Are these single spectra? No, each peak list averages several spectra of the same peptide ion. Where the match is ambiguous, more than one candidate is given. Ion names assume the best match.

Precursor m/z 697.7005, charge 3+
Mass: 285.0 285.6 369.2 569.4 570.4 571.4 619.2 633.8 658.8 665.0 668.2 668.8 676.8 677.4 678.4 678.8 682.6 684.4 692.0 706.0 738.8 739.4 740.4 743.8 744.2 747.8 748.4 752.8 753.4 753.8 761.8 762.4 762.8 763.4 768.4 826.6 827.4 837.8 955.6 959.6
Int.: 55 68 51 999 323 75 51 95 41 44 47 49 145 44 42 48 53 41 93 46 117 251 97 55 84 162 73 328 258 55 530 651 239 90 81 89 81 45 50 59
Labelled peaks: 569.4 (y5), 682.6 (y6), 739.4 (y7), 826.6 (y8), 955.6 (y9), 747.8 (y15^2+), 768.4 (b7), 676.8 (b13^2+), 761.8 (b15^2+), 752.8 (b15-H2O^2+), 692.0 (p-H2O^3+), 570.4 (y5 isotope), 740.4 (y7 isotope)
Candidate: APHYEGIGPVDESGIPIAIR (0.90)
Mods: none; Chemical formula: C94H147N25O29; Bond coverage: 7 of 19

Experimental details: organism=Danio rerio. Fragmentation used: CID. The fragment scans are low resolution (about ±0.5 m/z).